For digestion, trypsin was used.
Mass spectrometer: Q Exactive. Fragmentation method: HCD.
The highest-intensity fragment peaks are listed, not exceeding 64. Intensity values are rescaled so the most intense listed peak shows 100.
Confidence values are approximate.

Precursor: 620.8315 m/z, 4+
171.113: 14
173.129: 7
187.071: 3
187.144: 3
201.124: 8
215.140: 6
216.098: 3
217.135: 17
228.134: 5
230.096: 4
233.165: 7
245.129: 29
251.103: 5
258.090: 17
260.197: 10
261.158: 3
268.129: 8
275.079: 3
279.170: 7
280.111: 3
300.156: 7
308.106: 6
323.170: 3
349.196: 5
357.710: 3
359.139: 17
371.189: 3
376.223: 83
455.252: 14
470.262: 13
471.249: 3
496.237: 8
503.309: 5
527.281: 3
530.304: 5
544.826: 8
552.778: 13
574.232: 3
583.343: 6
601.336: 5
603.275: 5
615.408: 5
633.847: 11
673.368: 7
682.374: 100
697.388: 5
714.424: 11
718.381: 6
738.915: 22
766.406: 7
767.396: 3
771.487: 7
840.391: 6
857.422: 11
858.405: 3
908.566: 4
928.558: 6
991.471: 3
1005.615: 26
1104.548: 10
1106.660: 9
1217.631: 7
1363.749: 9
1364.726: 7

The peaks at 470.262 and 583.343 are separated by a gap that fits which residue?
For a gap of 113.081, the match is leucine or isoleucine (L/I), with residue mass 113.084.

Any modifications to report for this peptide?
Yes (carbamidomethylation on C8 and carbamidomethylation on C12).

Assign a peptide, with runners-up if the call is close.
1. VAIGELNC[Carbamidomethyl]FLPC[Carbamidomethyl]TPHGVIELIK - 99%

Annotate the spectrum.
682.374 y12^2 | 1005.615 y9 | 738.915 y13^2 | 359.139 int PC[Carbamidomethyl]T | 258.090 int PC[Carbamidomethyl] | 171.113 b2 | 455.252 y12^3 | 470.262 b5 | 633.847 y11^2 | 857.422 b8 | 260.197 y2 | 1106.660 y10 | 1363.749 y12 | 544.826 y10-18^2 | 673.368 y12-18^2 | 300.156 int IGE | 233.165 int FL-28 | 583.343 b6 | 308.106 int C[Carbamidomethyl]F | 840.391 b8-17 | 503.309 y9^2 | 697.388 b7 | 228.134 int LN | 615.408 y5 | 230.096 int PC[Carbamidomethyl]-28 | 908.566 y8 | 280.111 int C[Carbamidomethyl]F-28 | 187.144 y3^2 | 275.079 int NC[Carbamidomethyl] | 261.158 int FL | 187.071 int GE

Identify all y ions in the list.
y2, y3, y5, y8, y9, y10, y11, y12 and y13.

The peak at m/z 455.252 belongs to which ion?
Identity of m/z 455.252: y12^3 - the last 12 residues (PCTPHGVIELIK), charge 3+.

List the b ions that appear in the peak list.
b2, b5, b6, b7 and b8.